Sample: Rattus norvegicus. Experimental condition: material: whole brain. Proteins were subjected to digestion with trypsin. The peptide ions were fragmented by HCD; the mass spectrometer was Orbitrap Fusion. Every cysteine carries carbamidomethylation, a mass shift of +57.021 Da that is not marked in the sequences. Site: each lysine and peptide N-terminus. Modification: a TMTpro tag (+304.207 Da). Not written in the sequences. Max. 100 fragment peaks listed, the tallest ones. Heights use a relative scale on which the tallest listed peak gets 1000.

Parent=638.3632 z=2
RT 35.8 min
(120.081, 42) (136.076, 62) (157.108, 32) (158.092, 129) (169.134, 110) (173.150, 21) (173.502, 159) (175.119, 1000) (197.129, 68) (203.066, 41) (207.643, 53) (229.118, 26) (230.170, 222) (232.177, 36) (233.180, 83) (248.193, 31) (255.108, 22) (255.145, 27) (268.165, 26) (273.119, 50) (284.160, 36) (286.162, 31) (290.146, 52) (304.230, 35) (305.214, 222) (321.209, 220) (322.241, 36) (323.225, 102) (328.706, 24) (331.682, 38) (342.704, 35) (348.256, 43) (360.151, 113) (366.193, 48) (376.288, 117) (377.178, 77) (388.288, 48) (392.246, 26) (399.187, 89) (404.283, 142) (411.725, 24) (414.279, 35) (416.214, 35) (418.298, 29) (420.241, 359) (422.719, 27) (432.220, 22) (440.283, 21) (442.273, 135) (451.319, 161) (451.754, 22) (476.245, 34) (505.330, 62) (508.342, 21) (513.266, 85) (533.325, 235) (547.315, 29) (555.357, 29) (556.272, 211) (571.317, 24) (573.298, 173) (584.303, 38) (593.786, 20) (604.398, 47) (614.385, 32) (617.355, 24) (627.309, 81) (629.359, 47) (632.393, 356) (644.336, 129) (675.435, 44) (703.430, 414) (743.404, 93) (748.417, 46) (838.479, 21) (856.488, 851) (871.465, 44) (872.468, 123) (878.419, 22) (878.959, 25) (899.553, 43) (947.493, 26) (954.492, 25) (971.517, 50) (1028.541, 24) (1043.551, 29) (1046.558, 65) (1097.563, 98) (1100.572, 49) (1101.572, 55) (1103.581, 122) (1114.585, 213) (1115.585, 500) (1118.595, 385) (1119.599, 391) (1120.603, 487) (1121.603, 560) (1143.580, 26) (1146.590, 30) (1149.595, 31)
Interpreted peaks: 175.119: y1+; 856.488: y8+; 703.430: b4+; 420.241: b1+; 632.393: b3+; 533.325: b2+; 305.214: tag ion; 556.272: y5-NH3+; 573.298: y5+; 644.336: y6+; 158.092: y1-NH3+; 360.151: y3-NH3+; 169.134: int PV-CO; 743.404: y7+; 399.187: int PVSD; 627.309: y6-NH3+; 377.178: y3+; 197.129: int PV; 505.330: a2+; 290.146: y2+; 273.119: y2-NH3+; 604.398: a3+; 629.359: precursor-H2O++; 675.435: a4+; 899.553: b6+; 203.066: int SD; 284.160: int PVS; 476.245: y4+; 157.108: y1-H2O+; 614.385: b3-H2O+; 392.246: a1+; 268.165: int VAP; 838.479: y8-H2O+
Sequences that fit:
1. DLVAPVSDR (near certain)
PTMs: only the fixed ones
Theoretical neutral mass: 1274.7155 Da
Matched intensity: 47%
Bonds covered: 8 of 8
From protein: Type II inositol 3,4-bisphosphate 4-phosphatase (Inpp4b, Q9QWG5)
Organism: Rattus norvegicus
Measured neutral mass: 1274.712 Da